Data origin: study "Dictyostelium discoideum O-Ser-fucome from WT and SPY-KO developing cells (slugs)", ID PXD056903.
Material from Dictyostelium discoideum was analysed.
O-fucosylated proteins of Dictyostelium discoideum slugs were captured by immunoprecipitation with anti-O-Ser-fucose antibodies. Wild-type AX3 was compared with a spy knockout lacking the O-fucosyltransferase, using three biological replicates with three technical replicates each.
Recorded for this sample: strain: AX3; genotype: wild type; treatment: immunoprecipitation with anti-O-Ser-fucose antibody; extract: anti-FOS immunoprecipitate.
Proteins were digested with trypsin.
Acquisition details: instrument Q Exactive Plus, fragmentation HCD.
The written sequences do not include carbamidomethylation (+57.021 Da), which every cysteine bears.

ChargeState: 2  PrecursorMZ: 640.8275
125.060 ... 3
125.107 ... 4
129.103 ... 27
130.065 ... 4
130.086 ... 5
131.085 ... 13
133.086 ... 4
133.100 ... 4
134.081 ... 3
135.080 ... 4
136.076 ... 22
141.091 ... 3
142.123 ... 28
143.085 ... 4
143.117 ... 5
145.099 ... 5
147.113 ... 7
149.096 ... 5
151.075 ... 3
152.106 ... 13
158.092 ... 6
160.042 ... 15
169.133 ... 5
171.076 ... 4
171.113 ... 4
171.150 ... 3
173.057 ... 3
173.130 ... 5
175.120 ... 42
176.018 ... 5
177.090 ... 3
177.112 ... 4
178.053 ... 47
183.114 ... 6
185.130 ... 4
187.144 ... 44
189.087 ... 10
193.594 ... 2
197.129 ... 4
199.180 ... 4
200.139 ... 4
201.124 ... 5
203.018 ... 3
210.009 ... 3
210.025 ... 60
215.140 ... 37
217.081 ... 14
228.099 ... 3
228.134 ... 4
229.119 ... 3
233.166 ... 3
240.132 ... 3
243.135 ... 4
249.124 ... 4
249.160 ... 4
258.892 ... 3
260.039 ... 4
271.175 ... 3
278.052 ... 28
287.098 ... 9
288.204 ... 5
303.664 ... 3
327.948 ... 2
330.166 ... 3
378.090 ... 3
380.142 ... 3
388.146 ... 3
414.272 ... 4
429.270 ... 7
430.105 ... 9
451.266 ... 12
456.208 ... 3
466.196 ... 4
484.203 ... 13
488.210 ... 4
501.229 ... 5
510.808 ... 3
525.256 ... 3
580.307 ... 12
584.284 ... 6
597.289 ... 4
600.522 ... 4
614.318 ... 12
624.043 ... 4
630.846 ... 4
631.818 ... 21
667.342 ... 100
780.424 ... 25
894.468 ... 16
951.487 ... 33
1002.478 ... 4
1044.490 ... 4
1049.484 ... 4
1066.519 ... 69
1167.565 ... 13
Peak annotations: 667.342 y(5), 1066.519 y(9), 187.144 a(2), 175.120 y(1), 215.140 b(2), 951.487 y(8), 780.424 y(6), 136.076 imm. Y, 631.818 parent-H2O²⁺, 894.468 y(7), 217.081 TD internal, 1167.565 y(10), 484.203 b(5)-NH3, 614.318 b(6), 580.307 y(4), 451.266 y(3), 189.087 TD-CO internal, 287.098 DGN internal, 584.284 y(10)²⁺, 183.114 IS-H2O internal, 158.092 y(1)-NH3, 501.229 b(5), 288.204 y(2), 201.124 IS internal, 173.130 IS-CO internal, 200.139 NI-CO internal, 197.129 b(2)-H2O, 1049.484 y(9)-NH3, 597.289 b(6)-NH3, 228.134 NI internal, 330.166 b(3), 525.256 y(9)-NH3²⁺, 380.142 SEY internal, 388.146 TDGN internal, 271.175 y(2)-NH3, 173.057 DG internal
Peptide: LTDGNISEYIR
Estimated confidence: 99%
Formula: C55H89N15O20 | Calculated monoisotopic mass: 1279.6408 Da | Matched intensity: 58% | Backbone bonds with an ion: 10 of 10 | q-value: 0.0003 | Protein: Ubiquitin-like domain-containing protein (DDB_G0277189, Q86K69) | Taxon: Dictyostelium discoideum | Precursor neutral mass: 1279.640 Da